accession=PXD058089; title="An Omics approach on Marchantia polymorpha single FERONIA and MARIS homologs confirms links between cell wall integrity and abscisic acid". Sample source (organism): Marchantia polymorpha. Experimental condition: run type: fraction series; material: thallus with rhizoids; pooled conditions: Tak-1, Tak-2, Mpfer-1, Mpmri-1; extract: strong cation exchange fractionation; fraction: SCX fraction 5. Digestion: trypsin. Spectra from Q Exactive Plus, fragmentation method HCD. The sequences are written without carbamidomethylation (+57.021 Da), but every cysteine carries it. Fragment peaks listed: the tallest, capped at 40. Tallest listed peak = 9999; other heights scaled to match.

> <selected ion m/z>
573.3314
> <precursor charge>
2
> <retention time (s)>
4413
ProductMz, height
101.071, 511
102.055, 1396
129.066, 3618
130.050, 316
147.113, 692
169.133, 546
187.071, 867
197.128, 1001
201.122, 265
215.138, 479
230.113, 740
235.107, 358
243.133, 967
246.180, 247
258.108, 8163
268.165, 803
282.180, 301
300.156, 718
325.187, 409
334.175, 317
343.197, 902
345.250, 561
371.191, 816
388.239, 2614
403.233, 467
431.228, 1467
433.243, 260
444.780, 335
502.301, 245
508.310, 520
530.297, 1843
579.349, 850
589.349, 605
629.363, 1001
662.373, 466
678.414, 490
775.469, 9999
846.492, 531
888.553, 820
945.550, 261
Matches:
1) AGELPVAYVVK (99%)
Mods: none | Molecular formula: C54H88N12O15 | Explained intensity: 92% | Species: Marchantia polymorpha | Observed mass: 1144.648 Da | Order not fixed by the main ion series: A1-G2
Identified fragments: a2 (101.071), E immonium (102.055), b2 (129.066), y1 (147.113), internal PV-CO (169.133), internal GE (187.071), internal PV (197.128), internal EL-CO (215.138), a3 (230.113), internal AY (235.107), internal EL (243.133), y2 (246.180), b3 (258.108), internal PVA (268.165), internal GEL (300.156), internal VAY (334.175), a4 (343.197), y3 (345.250), b4 (371.191), y7²⁺ (388.239), internal PVAY (431.228), internal VAYV (433.243), y8²⁺ (444.780), y4 (508.310), internal PVAYV (530.297), y5 (579.349), internal PVAYVV (629.363), y6 (678.414), y7 (775.469), y8 (888.553)